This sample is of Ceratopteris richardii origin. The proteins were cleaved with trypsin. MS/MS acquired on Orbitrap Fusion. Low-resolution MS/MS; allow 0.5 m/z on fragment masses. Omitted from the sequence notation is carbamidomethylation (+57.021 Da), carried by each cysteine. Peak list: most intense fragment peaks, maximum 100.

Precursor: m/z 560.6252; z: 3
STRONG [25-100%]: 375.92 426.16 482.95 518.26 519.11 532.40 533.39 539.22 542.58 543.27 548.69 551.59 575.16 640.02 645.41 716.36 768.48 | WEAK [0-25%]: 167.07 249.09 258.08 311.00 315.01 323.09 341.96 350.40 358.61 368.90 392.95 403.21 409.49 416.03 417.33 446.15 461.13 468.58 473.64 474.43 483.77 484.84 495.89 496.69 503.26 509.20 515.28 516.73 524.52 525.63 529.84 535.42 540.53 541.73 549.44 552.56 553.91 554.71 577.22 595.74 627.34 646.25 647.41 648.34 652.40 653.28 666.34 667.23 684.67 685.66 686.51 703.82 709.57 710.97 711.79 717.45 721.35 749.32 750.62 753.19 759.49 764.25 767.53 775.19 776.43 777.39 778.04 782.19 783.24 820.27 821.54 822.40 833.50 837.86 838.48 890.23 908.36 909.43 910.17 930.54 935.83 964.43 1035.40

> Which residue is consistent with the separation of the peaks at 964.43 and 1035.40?
The separation is 70.97, consistent with alanine (A) at residue mass 71.04.

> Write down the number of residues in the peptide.
It contains 14 residues.

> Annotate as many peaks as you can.
m/z 403.21: y3 +QQK
m/z 532.40: y4 +E
m/z 645.41: y5 +L
m/z 716.36: y6 +A
m/z 930.54: y8 +TL
m/z 776.43: y13^2+
m/z 375.92: b6^2+
m/z 426.16: b7^2+ +T
m/z 964.43: b8 +L
m/z 482.95: b8^2+
m/z 1035.40: b9 +A
m/z 575.16: b10^2+ +L
m/z 515.28: y4-NH3
m/z 627.34: y5-H2O
m/z 833.50: b7-H2O
m/z 518.26: b9^2+ or y13^3+
m/z 767.53: b13^2+ or y13-H2O^2+
m/z 646.25: y5 isotope
m/z 717.45: y6 isotope

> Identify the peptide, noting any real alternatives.
1. KPEHEETLALEQQK 99%

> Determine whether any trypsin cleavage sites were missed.
It has none.

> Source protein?
Uncharacterized protein (KP509_34G055000, A0A8T2QK62), residues 5189 to 5202.